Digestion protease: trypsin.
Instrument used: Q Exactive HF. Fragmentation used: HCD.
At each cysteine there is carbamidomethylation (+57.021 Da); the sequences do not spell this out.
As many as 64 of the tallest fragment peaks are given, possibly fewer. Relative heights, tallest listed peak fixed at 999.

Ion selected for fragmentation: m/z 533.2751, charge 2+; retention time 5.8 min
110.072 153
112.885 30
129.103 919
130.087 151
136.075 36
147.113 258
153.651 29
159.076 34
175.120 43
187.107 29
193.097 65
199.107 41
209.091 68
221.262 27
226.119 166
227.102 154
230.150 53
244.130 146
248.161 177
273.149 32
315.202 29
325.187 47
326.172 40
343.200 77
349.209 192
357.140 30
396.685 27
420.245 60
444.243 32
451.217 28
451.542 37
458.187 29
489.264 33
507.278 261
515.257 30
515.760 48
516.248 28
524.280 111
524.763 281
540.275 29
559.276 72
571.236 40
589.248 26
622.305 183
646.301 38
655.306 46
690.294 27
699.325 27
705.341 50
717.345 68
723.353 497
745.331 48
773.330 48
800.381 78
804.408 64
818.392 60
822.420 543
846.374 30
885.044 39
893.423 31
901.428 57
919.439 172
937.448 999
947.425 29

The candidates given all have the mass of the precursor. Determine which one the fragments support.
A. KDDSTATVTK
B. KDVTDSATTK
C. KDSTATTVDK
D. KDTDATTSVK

Answer: B
Matched b and y fragment ions: 7 for A, 17 for B, 7 for C and 5 for D.

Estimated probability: 0.99
What each peak is: 147.113 (y1), 248.161 (y2), 349.209 (y3), 420.245 (y4), 507.278 (y5), 622.305 (y6), 723.353 (y7), 822.420 (y8), 937.448 (y9), 244.130 (b2), 343.200 (b3), 444.243 (b4), 559.276 (b5), 646.301 (b6), 717.345 (b7), 818.392 (b8), 919.439 (b9), 129.103 (y1-18), 130.087 (y1-17), 230.150 (y2-18), 489.264 (y5-18), 705.341 (y7-18), 804.408 (y8-18), 226.119 (b2-18), 227.102 (b2-17), 325.187 (b3-18), 326.172 (b3-17), 699.325 (b7-18), 800.381 (b8-18), 901.428 (b9-18), 451.217 (b9-18(2+)), 315.202 (a3), 524.763 (parent-17(2+)), 159.076 (SA internal)